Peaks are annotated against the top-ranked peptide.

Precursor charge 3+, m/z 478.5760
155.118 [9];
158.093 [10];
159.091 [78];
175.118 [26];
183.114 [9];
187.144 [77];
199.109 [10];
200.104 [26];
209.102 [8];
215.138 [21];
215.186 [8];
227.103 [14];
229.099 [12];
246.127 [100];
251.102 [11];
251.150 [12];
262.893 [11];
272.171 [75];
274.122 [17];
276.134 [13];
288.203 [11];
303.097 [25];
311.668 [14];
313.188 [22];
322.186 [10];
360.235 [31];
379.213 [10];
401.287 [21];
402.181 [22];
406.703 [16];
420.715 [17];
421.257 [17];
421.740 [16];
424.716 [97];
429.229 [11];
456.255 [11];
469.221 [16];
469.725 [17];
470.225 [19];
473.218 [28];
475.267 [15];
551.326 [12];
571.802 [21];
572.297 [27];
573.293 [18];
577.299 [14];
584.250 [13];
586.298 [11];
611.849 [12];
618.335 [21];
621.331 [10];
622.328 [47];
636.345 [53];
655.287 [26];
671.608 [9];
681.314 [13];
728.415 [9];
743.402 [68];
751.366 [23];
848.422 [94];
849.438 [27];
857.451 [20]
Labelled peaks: y1 +R 175.118, y3 +GK 360.235, y4 +D 475.267, y5 +F 622.328, y5^2 311.668, y6 +E 751.366, y7 +P 848.422, y7^2 424.716, b2 +C(cam)I 274.122, b3 +Q 402.181, b4 +A 473.218, b5 +L 586.298, y1-NH3 158.093, y10-H2O^2 571.802, y10-NH3^2 572.297, a2 246.127, internal-IQA 313.188
Proposed peptides:
- C(cam)IQALPEFDGKR (very strong)
Modified residues: carbamidomethylation on C1; Molecular formula: C62H100N18O19S; Mass error: -5.0 ppm; Cleavages seen: 9 of 11; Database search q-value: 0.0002; From protein: Endoplasmin (Hsp90b1, G3HQM6); Position in protein: 576-587; Species: Cricetulus griseus; Measured neutral mass: 1432.706 Da; Peptide ends: one end was not made by the enzyme; Residues the ladder does not order: C1-I2, G10-K11

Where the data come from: The biological material was derived from Cricetulus griseus. Experimental condition: strain: CHO-K1 (monoclonal antibody producing); material: cells; medium: SFM-II; treatment: 37 °C (no shift). The protein sample was treated with trypsin for digestion. Run on Orbitrap Eclipse, fragmented with HCD.